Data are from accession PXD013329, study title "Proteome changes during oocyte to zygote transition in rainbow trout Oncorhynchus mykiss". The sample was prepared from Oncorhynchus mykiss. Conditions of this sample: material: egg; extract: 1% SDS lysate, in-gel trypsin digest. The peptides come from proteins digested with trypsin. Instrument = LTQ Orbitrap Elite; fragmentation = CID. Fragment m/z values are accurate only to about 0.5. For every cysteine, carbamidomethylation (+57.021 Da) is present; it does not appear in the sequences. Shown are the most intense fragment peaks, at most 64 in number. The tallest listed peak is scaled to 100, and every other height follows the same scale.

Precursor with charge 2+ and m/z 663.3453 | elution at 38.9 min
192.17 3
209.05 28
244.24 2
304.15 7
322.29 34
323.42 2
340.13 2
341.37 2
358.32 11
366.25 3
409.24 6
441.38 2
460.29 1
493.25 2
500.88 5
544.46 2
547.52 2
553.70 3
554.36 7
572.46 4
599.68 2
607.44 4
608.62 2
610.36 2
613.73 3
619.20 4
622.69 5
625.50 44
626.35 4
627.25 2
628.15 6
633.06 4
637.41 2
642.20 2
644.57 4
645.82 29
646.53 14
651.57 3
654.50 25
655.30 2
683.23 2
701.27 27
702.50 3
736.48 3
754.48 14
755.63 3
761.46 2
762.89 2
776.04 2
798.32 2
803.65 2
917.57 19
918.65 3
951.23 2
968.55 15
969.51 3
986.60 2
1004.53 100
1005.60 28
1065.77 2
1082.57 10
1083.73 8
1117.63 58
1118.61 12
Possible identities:
  AHISYEPGLNPK, probability 99%
Calculated mass: 1324.6776 Da
Mass error: -1.1 ppm
Share of listed intensity explained: 80%
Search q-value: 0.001
Precursor neutral mass: 1324.676 Da
Termini: one end was not made by the enzyme
Ion assignments: 192.17 b2-NH3; 209.05 b2; 244.24 y2; 304.15 b3-H2O; 322.29 b3; 358.32 y3; 409.24 b4; 554.36 b5-H2O; 572.46 b5; 607.44 y6-H2O; 608.62 y6-H2O isotope; 625.50 y6; 626.35 y6 isotope; 654.50 prec-H2O++; 701.27 b6; 736.48 y7-H2O; 754.48 y7; 755.63 y7 isotope; 798.32 b7; 917.57 y8; 918.65 y8 isotope; 968.55 b9; 969.51 b9 isotope; 986.60 y9-H2O; 1004.53 y9; 1005.60 y9 isotope; 1082.57 b10; 1083.73 b10 isotope; 1117.63 y10; 1118.61 y10 isotope